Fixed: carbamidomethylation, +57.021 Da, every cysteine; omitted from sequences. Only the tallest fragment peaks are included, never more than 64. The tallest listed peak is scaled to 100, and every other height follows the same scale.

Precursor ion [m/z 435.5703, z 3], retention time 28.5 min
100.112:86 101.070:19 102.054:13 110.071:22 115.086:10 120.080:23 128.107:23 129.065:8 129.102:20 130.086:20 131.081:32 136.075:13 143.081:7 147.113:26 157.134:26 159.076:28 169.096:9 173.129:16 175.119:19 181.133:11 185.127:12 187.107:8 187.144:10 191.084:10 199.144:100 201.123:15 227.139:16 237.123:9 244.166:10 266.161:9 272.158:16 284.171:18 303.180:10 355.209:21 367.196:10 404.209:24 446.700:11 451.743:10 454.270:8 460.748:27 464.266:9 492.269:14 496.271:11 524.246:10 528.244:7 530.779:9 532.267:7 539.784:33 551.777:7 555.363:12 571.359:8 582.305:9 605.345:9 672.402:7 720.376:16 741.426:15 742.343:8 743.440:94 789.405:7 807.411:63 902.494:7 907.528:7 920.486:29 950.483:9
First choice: [Acetyl]-ALSALSDLHAHK (prob. 99%)
Formula: C57H93N17O18
Mass error: +0.5 ppm
Intensity explained: 58%
Protein match: Hemoglobin subunit alpha (HBA1, P69905)
Organism: Homo sapiens
Residues the ladder does not order: A1-L2
Matched peaks:
y1 +K	147.113
y2 +H	284.171
y3 +A	355.209
y4 +H	492.269
y5 +L	605.345
y5^2	303.180
y6 +D	720.376
y7 +S	807.411
y7^2	404.209
y8 +L	920.486
y8^2	460.748
y9^2 +A	496.271
y10^2 +S	539.784
b2 +[Acetyl]-AL	227.139
b9	950.483
y1-H2O	129.102
y1-NH3	130.086
y2-H2O	266.161
y7-H2O	789.405
y8-H2O	902.494
y8-H2O^2	451.743
y10-H2O^2	530.779
b4-H2O	367.196
a2	199.144
int(SA-CO)	131.081
int(AL-CO)	157.134
int(SA)	159.076
int(LS-CO)	173.129
int(AL)	185.127
int(LS)	201.123
int(LSA)	272.158
H immonium	110.071

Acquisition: Sample from Homo sapiens. Acquired with HCD fragmentation.